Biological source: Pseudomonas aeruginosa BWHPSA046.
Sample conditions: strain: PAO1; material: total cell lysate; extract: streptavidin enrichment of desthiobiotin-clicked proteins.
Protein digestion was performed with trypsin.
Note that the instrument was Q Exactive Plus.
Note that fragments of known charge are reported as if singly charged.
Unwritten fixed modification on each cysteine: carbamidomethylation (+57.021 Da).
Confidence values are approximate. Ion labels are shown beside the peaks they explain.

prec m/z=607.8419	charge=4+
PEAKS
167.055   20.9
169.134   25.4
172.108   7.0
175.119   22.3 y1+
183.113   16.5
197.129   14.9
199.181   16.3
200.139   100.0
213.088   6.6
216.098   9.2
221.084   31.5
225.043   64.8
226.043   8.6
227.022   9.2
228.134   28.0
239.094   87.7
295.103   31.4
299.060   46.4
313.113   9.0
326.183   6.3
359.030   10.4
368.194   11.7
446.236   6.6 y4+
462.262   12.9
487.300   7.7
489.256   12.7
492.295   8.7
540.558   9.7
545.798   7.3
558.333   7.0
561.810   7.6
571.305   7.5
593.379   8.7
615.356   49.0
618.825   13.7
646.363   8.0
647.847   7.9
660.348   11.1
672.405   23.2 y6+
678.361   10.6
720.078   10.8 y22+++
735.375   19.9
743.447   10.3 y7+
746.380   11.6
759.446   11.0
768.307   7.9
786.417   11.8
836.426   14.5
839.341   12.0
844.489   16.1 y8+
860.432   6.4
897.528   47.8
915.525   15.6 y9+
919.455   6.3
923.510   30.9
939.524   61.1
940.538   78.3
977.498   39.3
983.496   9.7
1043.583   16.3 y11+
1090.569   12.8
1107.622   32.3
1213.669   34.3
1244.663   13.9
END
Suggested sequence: RNVM(+15.99)LITGASRGIGAATALLAAER
Confidence: likely